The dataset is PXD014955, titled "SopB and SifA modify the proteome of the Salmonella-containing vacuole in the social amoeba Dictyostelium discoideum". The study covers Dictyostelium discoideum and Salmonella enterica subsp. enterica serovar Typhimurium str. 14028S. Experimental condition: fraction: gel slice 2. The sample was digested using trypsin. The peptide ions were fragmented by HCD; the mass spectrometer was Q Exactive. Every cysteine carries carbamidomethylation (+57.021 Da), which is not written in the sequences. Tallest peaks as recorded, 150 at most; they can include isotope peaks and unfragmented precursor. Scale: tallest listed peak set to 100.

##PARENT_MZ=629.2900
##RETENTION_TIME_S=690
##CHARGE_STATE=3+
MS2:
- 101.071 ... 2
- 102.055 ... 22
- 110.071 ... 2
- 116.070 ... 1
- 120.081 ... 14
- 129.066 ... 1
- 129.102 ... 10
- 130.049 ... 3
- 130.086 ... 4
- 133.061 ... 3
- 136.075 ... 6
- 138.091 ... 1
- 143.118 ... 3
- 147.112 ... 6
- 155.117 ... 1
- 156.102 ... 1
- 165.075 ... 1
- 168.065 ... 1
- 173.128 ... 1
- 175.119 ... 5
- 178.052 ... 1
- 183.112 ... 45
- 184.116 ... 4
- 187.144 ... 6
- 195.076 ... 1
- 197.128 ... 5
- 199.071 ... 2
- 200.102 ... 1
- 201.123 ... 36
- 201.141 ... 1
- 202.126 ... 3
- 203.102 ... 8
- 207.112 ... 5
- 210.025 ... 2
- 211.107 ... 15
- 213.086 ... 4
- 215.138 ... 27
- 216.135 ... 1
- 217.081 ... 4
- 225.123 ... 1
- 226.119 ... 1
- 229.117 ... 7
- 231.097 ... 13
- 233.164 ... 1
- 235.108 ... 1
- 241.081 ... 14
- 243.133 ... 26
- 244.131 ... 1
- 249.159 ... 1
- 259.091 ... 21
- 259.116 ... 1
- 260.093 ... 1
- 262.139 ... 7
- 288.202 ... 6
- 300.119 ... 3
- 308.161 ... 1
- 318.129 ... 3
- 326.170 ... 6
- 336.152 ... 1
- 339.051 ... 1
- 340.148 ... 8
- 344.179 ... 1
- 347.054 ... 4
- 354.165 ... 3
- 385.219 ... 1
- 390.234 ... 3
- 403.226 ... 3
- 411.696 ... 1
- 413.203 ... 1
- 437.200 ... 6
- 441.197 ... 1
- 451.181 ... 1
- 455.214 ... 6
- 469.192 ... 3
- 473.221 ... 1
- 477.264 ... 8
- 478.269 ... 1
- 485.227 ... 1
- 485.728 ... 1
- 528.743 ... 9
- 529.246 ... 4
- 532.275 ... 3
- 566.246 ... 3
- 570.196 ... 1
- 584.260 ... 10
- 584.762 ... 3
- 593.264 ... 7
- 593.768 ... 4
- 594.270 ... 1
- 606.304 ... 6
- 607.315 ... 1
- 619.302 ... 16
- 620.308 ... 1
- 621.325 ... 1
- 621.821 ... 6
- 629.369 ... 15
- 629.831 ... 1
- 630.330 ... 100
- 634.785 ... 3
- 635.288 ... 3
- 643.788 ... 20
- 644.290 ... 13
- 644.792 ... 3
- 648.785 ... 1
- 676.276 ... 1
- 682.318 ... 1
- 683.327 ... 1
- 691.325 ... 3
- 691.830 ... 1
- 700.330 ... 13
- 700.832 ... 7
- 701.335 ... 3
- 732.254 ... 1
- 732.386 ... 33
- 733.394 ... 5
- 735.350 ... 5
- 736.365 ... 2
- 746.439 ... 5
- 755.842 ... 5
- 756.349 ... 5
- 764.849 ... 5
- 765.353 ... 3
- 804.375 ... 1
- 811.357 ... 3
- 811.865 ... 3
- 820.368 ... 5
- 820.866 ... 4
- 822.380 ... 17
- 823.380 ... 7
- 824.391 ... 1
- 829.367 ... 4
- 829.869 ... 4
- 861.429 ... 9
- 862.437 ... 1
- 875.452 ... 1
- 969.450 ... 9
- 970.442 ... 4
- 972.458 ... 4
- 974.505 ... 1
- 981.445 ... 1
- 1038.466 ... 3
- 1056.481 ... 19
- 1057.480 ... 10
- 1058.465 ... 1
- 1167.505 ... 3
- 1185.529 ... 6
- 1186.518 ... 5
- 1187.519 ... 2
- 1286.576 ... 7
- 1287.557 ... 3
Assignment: EVEELTESFSEESKDK (prob. 99%)
Modified residues: none | Elemental formula: C79H124N18O35 | Backbone bonds with an ion: 14 of 15 | From protein: Myosin-2 heavy chain (mhcA, P08799) | Taxon: Dictyostelium discoideum | Observed mass: 1884.848 Da
Marked peaks: a2 (201.123); int. LT (215.138); int. EL (243.133); a1 (102.055); int. EE (259.091); y11++ (643.788); y9 (1056.481); y7 (822.380); b2-H2O (211.107); int. EE-H2O (241.081); imm. F (120.081); y12++ (700.330); y11++ isotope (644.290); int. TE (231.097); y9 isotope (1057.480); y10-H2O++ (584.260); y1-H2O (129.102); y9++ (528.743); y8 (969.450); int. TE-CO (203.102); y4 (477.264); b3-H2O (340.148); y7 isotope (823.380); y10++ (593.264); b2 (229.117); y2 (262.139); y11 (1286.576); y12++ isotope (700.832); int. ELT-H2O (326.170); y1 (147.112); y10 (1185.529); y5 (606.304); int. LT-CO (187.144); int. LT-H2O (197.128); y6 (735.350); y14-H2O++ (820.368); int. SF-CO (207.112); y13-H2O++ (755.842); y13-H2O++ isotope (756.349); y13++ (764.849); y1-NH3 (130.086); y14++ isotope (829.869); y9++ isotope (529.246); int. TE-H2O (213.086); y14-H2O++ isotope (820.866); y14++ (829.367); y10++ isotope (593.768); int. ES (217.081); a2 isotope (202.126); int. TES (318.129); b4-H2O (469.192); y12-H2O++ (691.325); int. TES-H2O (300.119); y10-H2O++ isotope (584.762); y11-H2O++ isotope (635.288); y11++ 2nd isotope (644.792); y9-H2O (1038.466); y11-H2O++ (634.785); y3 (390.234); y12++ 2nd isotope (701.335); y10-H2O (1167.505); y13++ isotope (765.353); int. ES-H2O (199.071); y10++ 2nd isotope (594.270); y7-H2O (804.375); int. ELT (344.179); int. EE isotope (260.093); y8++ (485.227); int. SF (235.108); int. SK (216.135); y7++ (411.696); b6-H2O (683.327); int. EELT (473.221); y4 isotope (478.269); y2-H2O (244.131); y12-H2O++ isotope (691.830); int. EL-H2O (225.123); y8++ isotope (485.728); int. ESFS (451.181)